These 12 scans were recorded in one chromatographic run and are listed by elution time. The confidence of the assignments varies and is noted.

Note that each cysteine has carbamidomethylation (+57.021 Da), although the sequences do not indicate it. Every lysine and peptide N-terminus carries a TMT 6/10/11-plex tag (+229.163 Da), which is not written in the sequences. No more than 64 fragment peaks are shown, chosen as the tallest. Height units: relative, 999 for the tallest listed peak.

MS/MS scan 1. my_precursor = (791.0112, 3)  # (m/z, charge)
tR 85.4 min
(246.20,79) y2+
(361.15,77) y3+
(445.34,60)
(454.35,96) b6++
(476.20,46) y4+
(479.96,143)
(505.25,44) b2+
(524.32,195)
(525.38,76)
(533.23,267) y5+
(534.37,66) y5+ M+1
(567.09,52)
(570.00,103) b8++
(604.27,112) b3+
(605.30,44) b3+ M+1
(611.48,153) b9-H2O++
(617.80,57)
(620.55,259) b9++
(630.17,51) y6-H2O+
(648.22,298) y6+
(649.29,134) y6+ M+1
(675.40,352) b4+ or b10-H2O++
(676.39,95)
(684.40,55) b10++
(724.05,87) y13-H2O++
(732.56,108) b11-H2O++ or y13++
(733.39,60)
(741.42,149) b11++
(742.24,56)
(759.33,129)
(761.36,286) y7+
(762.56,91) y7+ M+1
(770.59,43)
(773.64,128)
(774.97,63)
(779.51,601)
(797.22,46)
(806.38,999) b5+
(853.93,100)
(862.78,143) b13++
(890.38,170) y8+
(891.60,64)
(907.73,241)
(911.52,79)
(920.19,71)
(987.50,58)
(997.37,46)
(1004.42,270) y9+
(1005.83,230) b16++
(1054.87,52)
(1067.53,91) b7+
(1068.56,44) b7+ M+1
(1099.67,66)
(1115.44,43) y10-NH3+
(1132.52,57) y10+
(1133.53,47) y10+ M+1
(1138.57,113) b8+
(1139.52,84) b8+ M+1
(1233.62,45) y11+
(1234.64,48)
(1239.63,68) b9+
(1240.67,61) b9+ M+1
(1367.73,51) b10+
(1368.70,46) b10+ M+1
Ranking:
1) CDVAMTCATQNELN(deam)GDDAR (prob. 99%)
Molecular formula: C89[13C]4H152N27[15N]O38S3
Error: +1.2 ppm
Intensity explained: 68%

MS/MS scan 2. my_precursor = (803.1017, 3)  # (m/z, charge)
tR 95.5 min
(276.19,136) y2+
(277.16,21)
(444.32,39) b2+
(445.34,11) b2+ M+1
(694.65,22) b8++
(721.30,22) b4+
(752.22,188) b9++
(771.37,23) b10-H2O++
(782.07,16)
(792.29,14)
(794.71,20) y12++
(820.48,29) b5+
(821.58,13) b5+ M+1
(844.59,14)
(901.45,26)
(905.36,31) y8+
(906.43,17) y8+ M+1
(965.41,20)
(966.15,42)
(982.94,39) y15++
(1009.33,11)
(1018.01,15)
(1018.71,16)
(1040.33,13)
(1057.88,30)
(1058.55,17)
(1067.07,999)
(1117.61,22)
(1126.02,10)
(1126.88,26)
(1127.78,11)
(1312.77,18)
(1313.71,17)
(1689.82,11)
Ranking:
1) VDYNVPLKDGQIESN(deam)TR (prob. 80%)
2) VDYNVPLKDGQ(deam)IESNTR (prob. 15%)
Protein match: Phosphoglycerate kinase (PGK, A0SNX2)
Residues: 20-36

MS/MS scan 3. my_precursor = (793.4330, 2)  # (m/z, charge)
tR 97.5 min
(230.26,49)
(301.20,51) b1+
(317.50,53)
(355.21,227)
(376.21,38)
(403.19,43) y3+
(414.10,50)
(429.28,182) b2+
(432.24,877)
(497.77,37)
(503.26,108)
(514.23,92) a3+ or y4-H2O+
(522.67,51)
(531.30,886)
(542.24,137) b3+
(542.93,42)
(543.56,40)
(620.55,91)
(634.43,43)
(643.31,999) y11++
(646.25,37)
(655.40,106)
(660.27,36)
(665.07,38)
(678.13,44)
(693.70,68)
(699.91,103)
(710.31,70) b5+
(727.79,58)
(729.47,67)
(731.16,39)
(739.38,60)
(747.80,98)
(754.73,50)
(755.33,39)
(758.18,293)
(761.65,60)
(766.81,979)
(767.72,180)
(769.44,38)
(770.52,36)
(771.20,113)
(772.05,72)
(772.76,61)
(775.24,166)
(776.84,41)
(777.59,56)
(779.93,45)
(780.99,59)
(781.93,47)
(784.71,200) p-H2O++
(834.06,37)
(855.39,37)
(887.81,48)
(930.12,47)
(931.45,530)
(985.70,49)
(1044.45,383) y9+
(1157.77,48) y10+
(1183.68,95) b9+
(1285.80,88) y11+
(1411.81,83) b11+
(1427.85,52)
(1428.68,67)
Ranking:
1) AQLPAACIQ(deam)IDR (prob. 85%)
2) none of these (prob. 15%)
Molecular formula: C65[13C]4H117N18[15N]O21S
Error: +1.1 ppm
Intensity explained: 27%
Protein match: Autophagy-related protein 27 (PAPYR_4120, A0ABQ8UKJ7)
Residues: 79-90

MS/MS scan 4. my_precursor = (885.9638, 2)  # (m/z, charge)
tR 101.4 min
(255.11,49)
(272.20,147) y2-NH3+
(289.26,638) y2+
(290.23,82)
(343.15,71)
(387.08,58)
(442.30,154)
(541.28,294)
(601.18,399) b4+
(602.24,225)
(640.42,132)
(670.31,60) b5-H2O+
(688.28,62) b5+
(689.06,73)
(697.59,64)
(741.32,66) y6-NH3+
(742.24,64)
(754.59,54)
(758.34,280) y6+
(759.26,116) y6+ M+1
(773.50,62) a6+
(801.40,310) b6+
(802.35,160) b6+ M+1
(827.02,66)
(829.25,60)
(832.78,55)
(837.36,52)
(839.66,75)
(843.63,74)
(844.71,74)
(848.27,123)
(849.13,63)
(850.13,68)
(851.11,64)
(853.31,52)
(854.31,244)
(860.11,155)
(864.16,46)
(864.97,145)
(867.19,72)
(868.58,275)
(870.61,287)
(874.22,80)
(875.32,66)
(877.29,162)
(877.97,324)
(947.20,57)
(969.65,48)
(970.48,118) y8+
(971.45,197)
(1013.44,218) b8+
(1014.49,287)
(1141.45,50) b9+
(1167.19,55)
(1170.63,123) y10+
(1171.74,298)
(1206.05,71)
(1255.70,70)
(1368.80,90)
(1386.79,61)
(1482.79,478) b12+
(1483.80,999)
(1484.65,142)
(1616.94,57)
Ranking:
1) ANADSLPDQLLN(deam)NR (prob. 80%)
2) none of these (prob. 20%)

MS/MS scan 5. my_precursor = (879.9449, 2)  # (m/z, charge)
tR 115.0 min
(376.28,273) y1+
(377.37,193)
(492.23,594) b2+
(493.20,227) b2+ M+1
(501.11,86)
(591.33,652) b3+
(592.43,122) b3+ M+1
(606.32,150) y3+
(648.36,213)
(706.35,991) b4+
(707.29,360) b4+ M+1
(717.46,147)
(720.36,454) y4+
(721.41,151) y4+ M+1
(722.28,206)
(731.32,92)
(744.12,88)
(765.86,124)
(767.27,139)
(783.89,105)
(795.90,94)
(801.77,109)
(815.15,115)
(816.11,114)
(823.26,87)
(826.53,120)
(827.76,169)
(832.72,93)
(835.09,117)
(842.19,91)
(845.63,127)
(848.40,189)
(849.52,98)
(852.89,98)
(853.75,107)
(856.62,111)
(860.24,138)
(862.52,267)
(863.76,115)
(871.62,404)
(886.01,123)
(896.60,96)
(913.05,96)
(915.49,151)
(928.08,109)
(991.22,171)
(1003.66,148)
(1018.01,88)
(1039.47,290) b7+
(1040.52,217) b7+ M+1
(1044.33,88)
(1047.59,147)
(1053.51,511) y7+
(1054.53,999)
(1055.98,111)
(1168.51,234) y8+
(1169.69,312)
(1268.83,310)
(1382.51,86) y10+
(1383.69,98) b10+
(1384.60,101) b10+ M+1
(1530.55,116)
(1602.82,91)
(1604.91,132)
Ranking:
1) FDVN(deam)SMDNMVK (prob. 99%)
Molecular formula: C70[13C]8H125N15[15N]2O24S2
Error: +1.1 ppm
Intensity explained: 43%
Protein match: Nucleolar protein 56 (PAPYR_10545, A0ABQ8UBD6)
Residues: 974-984

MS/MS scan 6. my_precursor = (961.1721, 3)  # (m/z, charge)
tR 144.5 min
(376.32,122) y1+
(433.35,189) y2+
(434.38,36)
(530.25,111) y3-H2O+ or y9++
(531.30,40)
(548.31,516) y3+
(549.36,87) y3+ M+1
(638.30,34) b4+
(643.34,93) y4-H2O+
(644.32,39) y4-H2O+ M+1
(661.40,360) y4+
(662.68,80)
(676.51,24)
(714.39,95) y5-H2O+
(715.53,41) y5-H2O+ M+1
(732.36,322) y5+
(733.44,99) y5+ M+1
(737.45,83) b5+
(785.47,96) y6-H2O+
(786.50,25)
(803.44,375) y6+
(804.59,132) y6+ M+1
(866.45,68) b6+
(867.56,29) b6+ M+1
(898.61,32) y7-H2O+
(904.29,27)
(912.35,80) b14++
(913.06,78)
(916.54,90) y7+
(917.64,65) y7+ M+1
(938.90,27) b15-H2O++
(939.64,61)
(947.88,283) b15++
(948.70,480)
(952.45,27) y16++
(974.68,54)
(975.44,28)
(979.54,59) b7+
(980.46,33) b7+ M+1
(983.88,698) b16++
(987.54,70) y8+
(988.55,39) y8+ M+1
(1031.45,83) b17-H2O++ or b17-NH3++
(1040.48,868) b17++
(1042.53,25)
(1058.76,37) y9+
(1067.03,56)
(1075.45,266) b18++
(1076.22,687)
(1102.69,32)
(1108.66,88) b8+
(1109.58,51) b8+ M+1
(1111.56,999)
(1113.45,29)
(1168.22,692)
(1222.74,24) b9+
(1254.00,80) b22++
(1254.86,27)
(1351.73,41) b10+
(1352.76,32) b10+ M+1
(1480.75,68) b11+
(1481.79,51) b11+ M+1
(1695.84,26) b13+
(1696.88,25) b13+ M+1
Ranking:
1) GFGFVELENEESQQAAIAALN(deam)GK (prob. 98%)
Molecular formula: C122[13C]8H203N29[15N]2O42
Error: +1.2 ppm
Intensity explained: 64%
Protein match: Single-stranded TG1-3 DNA-binding protein (PAPYR_3937, A0ABQ8UKZ5)
Residues: 205-227

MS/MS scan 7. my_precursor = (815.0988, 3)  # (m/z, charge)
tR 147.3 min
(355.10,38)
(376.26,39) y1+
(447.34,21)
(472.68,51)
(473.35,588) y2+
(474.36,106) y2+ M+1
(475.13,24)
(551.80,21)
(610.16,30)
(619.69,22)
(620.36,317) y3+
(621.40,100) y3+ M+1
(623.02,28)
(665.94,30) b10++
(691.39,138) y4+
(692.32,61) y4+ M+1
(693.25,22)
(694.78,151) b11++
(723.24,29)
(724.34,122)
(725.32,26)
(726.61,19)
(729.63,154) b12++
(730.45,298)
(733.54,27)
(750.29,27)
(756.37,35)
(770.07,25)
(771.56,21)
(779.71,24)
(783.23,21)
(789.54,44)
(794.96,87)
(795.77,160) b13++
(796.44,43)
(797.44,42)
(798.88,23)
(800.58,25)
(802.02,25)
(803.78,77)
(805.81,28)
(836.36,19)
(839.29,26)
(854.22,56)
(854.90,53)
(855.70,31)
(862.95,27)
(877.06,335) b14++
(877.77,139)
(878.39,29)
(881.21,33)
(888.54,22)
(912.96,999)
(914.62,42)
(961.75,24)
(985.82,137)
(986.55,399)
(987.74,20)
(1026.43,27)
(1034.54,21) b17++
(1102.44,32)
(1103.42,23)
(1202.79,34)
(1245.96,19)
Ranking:
1) LQ(deam)GVSCQVVEGAMYAFPK (prob. 70%)
2) LQGVSCQ(deam)VVEGAMYAFPK (prob. 25%)
Protein match: Alanine transaminase (PAPYR_3344, A0ABQ8UMD4)
Residues: 383-400

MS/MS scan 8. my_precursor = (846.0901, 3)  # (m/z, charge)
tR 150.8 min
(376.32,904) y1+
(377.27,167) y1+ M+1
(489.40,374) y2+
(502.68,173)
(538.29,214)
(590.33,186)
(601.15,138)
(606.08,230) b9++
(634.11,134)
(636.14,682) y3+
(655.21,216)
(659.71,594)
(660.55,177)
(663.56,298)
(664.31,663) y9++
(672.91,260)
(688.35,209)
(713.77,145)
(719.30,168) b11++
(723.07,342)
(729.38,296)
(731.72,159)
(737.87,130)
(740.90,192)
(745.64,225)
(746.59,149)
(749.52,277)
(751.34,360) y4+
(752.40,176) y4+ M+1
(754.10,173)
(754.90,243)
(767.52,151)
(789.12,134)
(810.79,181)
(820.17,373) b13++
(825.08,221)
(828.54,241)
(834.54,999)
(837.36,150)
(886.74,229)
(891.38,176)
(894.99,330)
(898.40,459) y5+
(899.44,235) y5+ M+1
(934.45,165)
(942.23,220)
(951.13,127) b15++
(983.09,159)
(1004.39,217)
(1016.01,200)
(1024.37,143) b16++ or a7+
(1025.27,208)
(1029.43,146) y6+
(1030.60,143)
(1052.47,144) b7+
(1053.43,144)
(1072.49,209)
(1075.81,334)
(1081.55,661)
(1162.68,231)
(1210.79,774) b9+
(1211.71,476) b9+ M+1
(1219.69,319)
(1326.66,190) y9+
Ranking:
1) PFTQDSFGTPEAMFDM(ox)LK (prob. 90%)
Molecular formula: C109[13C]8H176N22[15N]2O34S2
Error: +2.1 ppm
Intensity explained: 38%
Protein match: E3 ubiquitin-protein ligase HERC2 (PAPYR_6903, A0ABQ8UH86)
Residues: 2835-2852

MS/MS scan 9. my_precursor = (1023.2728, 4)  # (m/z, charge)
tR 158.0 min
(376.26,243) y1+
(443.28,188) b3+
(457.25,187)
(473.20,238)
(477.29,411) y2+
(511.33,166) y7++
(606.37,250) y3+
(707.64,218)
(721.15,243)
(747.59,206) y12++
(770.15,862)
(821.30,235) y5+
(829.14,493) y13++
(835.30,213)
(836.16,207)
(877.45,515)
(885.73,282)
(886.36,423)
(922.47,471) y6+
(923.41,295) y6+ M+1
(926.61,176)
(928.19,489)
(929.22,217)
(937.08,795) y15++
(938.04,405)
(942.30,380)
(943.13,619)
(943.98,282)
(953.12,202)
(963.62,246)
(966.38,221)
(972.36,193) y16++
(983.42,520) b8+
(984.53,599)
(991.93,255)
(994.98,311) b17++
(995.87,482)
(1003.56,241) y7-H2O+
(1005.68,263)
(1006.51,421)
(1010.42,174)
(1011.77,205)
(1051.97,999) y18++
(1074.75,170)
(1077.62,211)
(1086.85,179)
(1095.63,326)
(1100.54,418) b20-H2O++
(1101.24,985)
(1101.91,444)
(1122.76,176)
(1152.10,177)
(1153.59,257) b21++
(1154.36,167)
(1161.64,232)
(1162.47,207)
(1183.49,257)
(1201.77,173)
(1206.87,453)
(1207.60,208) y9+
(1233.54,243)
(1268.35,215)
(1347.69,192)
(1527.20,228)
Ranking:
1) AAAPENSLPLYTVLTMSGTASEYNN(deam)GSVVTNTETK (prob. 55%)
2) AAAPENSLPLYTVLTMSGTASEYN(deam)NGSVVTNTETK (prob. 15%)
3) AAAPEN(deam)SLPLYTVLTMSGTASEYNNGSVVTNTETK (prob. 10%)
4) none of these (prob. 20%)
Protein match: NADH-dependent butanol dehydrogenase A (PAPYR_276, A0ABQ8UVA6)
Residues: 127-161

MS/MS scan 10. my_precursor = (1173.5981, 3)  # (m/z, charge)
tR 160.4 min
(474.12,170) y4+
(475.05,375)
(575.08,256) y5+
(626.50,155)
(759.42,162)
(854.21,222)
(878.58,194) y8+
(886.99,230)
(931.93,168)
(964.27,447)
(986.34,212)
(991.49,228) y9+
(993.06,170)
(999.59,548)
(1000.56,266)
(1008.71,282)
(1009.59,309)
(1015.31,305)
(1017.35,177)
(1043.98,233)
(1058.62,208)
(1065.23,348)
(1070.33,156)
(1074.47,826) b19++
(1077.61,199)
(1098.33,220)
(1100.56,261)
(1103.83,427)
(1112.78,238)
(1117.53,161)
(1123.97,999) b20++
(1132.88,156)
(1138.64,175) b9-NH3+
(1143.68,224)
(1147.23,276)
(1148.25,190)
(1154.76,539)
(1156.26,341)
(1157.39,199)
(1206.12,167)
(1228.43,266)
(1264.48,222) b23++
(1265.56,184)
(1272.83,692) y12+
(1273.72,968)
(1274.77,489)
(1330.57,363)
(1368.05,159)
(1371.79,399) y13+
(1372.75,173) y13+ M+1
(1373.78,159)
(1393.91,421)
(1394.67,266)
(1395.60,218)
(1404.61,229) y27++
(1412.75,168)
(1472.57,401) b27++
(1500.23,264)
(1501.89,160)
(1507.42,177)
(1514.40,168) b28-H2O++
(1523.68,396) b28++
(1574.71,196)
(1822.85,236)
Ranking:
1) GAQLIN(deam)AEQGGGQCTETAMVPAILFGVTPAMR (prob. 25%)
2) GAQLINAEQGGGQ(deam)CTETAMVPAILFGVTPAMR (prob. 15%)
3) GAQLINAEQ(deam)GGGQCTETAMVPAILFGVTPAMR (prob. 5%)
4) GAQLINAEQGGGQCTETAMVPAILFGVTPAMR with an M+1 precursor (prob. 5%)
5) none of these (prob. 50%)

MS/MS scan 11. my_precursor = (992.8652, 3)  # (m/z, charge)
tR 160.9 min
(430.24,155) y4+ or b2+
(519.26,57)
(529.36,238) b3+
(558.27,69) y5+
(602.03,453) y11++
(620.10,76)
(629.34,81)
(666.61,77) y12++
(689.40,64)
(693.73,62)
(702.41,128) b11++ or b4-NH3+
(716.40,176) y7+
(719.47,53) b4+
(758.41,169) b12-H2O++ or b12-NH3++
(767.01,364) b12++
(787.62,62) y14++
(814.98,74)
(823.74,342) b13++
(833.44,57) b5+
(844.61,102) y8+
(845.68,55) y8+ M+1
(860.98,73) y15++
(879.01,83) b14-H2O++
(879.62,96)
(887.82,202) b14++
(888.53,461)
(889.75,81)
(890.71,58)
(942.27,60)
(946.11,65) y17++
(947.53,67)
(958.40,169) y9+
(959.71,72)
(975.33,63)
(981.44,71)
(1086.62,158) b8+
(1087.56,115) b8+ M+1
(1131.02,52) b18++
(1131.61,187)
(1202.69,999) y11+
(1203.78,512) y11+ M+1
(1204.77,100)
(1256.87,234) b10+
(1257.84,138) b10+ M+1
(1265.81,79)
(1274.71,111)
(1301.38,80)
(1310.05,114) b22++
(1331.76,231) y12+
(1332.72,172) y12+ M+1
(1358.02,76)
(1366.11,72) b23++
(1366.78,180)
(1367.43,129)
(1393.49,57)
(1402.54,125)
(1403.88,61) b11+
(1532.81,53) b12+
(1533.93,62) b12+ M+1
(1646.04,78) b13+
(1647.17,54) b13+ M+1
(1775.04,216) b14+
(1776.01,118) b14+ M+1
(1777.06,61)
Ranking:
1) TVVW(kyn)NGPVGIFEIEPFNQGTQAIAR (prob. 90%)
Molecular formula: C133[13C]4H211N34[15N]O39
Error: +1.0 ppm
Intensity explained: 71%
Protein match: Phosphoglycerate kinase (PGK, A0SNX2)
Residues: 316-340

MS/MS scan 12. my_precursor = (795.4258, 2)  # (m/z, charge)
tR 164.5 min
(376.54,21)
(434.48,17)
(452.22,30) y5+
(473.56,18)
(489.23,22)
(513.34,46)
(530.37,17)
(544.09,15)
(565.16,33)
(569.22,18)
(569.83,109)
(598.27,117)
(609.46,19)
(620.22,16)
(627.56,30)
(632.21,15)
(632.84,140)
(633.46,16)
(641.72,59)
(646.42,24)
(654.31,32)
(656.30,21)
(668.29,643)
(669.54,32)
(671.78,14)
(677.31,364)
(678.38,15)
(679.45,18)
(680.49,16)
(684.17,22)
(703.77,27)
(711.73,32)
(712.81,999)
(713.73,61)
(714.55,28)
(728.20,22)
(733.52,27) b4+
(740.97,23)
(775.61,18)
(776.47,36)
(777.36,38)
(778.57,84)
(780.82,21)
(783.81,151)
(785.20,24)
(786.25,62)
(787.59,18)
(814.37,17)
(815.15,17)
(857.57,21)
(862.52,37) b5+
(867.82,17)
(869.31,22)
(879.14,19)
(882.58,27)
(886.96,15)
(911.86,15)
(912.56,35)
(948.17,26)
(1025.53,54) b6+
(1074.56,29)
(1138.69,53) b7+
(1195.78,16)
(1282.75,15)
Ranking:
1) YQVIEYLGSAAF (prob. 90%)
Molecular formula: C73[13C]4H113N14[15N]O21
Error: +1.9 ppm
Intensity explained: 5%
Protein match: Serine/threonine-protein kinase ppk5 (PAPYR_9378, A0ABQ8U8J0)
Residues: 466-477
Cleavage: one end was not made by the enzyme

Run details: The specimen is from Paratrimastix pyriformis. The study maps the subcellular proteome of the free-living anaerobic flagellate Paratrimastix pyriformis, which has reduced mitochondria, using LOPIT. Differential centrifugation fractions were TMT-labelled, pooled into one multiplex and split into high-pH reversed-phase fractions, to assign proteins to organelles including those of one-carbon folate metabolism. Sample details: material: cells; tmt channels: differential centrifugation subcellular fractions (LOPIT). The protease used was trypsin. These are CID spectra acquired on Orbitrap Fusion. Fragment m/z values are accurate only to about 0.5.